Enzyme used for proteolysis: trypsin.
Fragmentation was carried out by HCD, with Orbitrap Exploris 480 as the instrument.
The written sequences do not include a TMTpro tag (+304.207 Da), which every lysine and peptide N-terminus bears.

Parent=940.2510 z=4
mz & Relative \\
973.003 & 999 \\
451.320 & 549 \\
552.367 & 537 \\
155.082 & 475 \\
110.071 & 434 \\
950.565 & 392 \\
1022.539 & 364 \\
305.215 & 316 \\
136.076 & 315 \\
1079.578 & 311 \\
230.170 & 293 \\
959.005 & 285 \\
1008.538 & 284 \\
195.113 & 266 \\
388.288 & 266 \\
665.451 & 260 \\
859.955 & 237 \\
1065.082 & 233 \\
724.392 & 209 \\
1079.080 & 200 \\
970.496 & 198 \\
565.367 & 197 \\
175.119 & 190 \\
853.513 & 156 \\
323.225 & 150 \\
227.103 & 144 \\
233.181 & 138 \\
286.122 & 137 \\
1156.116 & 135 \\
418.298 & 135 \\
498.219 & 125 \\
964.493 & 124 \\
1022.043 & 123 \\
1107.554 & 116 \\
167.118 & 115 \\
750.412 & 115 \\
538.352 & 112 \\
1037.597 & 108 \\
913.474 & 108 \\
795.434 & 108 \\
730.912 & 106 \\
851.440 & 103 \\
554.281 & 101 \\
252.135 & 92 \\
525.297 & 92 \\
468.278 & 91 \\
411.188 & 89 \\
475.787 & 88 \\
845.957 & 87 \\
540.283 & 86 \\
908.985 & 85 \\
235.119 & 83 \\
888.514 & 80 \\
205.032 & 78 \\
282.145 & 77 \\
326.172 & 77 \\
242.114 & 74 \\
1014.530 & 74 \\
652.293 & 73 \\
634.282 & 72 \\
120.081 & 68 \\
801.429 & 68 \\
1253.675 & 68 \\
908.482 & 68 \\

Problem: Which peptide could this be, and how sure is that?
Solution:
  RIPRFEEVEEEPEVIPGPPSESPGMLTK (confident)

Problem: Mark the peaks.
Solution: 120.081 = immonium F, 155.082 = internal PG, 167.118 = internal PP-CO, 195.113 = internal PP, 227.103 = internal EP, 242.114 = internal SPG, 252.135 = internal PGP, 282.145 = internal PPS, 286.122 = internal PGM, 305.215 = tag ion, 326.172 = internal PEV, 411.188 = internal PPSE, 451.320 = y1, 475.787 = y6^2+, 498.219 = internal PPSES, 552.367 = y2, 665.451 = y3, 724.392 = y11^2+, 730.912 = b9^2+, 795.434 = b10^2+, 801.429 = y13^2+, 851.440 = b11-NH3^2+, 853.513 = y5, 859.955 = b11^2+, 908.482 = b12^2+, 908.985 = b12^2+ iso1, 950.565 = y6, 964.493 = b13-NH3^2+, 973.003 = b13^2+, 1022.539 = b14^2+, 1037.597 = y7, 1079.080 = b15^2+, 1079.578 = b15^2+ iso1, 1156.116 = b17^2+, 1253.675 = y9